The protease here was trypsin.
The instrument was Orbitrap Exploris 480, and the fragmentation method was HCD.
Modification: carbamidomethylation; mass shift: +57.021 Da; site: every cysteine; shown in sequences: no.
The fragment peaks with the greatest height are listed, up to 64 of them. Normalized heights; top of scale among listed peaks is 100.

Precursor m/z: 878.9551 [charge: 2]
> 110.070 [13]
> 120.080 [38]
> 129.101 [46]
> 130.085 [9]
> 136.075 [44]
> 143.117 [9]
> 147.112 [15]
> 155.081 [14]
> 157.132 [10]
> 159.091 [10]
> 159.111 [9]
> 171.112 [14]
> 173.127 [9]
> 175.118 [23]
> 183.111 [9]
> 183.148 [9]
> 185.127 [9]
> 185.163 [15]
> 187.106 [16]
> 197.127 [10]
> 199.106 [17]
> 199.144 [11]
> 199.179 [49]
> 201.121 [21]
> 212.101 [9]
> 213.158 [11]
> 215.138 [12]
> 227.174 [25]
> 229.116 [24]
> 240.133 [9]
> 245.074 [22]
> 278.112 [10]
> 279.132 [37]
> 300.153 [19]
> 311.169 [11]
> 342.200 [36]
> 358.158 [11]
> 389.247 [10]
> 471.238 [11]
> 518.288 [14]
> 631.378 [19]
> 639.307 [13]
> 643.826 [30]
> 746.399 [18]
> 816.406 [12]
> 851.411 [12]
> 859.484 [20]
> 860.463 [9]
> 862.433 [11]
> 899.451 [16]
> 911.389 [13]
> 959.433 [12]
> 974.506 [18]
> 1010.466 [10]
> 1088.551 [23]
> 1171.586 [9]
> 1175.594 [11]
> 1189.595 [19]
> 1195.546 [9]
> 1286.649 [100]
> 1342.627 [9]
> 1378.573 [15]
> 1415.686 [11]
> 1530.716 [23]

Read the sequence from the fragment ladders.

The precursor at m/z 878.9551, charge 2+, has a neutral mass of 1755.896 Da.

The y series is read from the C-terminus and starts from water plus a proton (19.018):
y1 175.118: +156.100 = R
y3 389.247: +214.129 = possibly L/I + T (order not shown)
y4 518.288: +129.041 = E
y5 631.378: +113.090 = L/I
y6 746.399: +115.021 = D
y7 859.484: +113.085 = L/I
y8 974.506: +115.022 = D
y9 1088.551: +114.045 = N
y10 1189.595: +101.044 = T
y11 1286.649: +97.054 = P
y12 1415.686: +129.037 = E
y13 1530.716: +115.030 = D
What remains between the final y ion and the whole peptide (MH+)? 226.19 = maybe L/I + L/I

b ions read from the N-terminal end; the starting point is a proton (1.007):
b2 227.174: +226.167 = maybe L/I + L/I
b3 342.200: +115.026 = D
b4 471.238: +129.038 = E

Together the steps give (226.167 Da)DEPTNDLDLE(214.129 Da)R, with each open stretch written as its mass. I and L are not distinguished.

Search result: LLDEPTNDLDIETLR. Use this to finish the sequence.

LL accounts for the 226.167 gap (calc. 226.168).
TL accounts for the 214.129 gap (calc. 214.132).
Whole peptide: calculated 1755.889 Da, measured 1755.896.

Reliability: secure, 99%
Ion assignments: 171.112 = internal PT-CO | 175.118 = y1 | 197.127 = internal TL-H2O | 199.106 = internal PT | 199.179 = a2 | 201.121 = internal LD-CO | 215.138 = internal TL | 227.174 = b2 | 229.116 = internal LD | 245.074 = internal DE | 342.200 = b3 | 358.158 = internal LDE | 389.247 = y3 | 471.238 = b4 | 518.288 = y4 | 631.378 = y5 | 643.826 = y11²⁺ | 746.399 = y6 | 859.484 = y7 | 974.506 = y8 | 1088.551 = y9 | 1171.586 = y10-H2O | 1189.595 = y10 | 1286.649 = y11 | 1415.686 = y12 | 1530.716 = y13